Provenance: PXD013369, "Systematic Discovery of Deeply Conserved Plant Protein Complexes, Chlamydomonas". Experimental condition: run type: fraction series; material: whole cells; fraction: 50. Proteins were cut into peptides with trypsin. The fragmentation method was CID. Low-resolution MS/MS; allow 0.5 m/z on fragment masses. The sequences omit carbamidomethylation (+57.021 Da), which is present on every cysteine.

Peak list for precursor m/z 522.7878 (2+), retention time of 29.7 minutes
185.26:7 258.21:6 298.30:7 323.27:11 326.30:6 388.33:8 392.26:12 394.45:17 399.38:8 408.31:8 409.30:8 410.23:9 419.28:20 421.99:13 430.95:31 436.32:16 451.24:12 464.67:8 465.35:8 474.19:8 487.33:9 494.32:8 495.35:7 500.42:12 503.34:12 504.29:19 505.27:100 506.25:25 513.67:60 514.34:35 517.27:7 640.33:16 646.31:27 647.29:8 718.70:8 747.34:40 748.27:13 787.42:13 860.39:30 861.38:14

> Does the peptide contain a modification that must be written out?
No reportable modification.

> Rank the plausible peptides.
LALTEEVNR - firm

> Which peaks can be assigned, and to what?
b2 = 185.26 | b3 = 298.30 | y3 = 388.33 | b4 = 399.38 | y7^2 = 430.95 | parent-H2O^2 = 513.67 | y4 = 517.27 | y5 = 646.31 | y5 isotope = 647.29 | y6 = 747.34 | y6 isotope = 748.27 | y7 = 860.39 | y7 isotope = 861.38

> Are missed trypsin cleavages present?
The peptide contains none.

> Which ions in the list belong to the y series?
y3, y4, y5, y6 and y7.